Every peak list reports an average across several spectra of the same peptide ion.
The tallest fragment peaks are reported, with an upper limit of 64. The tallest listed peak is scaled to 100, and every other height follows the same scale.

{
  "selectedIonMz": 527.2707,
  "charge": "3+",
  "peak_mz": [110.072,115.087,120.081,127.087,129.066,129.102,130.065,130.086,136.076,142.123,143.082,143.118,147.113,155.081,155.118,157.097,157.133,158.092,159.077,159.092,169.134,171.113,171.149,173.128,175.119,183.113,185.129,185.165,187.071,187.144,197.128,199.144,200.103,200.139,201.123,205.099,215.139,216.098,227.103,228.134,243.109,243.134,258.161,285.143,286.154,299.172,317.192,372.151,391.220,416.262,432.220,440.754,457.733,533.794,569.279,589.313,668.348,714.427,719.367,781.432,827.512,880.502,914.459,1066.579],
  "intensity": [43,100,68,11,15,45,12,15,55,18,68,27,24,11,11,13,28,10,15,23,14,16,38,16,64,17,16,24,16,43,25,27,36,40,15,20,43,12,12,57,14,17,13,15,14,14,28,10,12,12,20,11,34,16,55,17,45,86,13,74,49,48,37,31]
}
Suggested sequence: AAGDAQWVLVHDAAR, secure
Mods: none | Monoisotopic mass: 1578.7903 Da
Peaks accounted for: immonium H at 110.072, a2 at 115.087, b2 at 143.082, y1-NH3 at 158.092, immonium W at 159.092, y1 at 175.119, b3 at 200.103, y5^2 at 285.143, y3 at 317.192, int GDAQ at 372.151, y7^2 at 391.220, y4 at 432.220, y8^2 at 440.754, y9^2 at 533.794, y5 at 569.279, y10-NH3^2 at 589.313, y6 at 668.348, y13^2 at 719.367, y7 at 781.432, y8 at 880.502, y9 at 1066.579

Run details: Organism(s): Escherichia coli. Note that fragmentation was by HCD.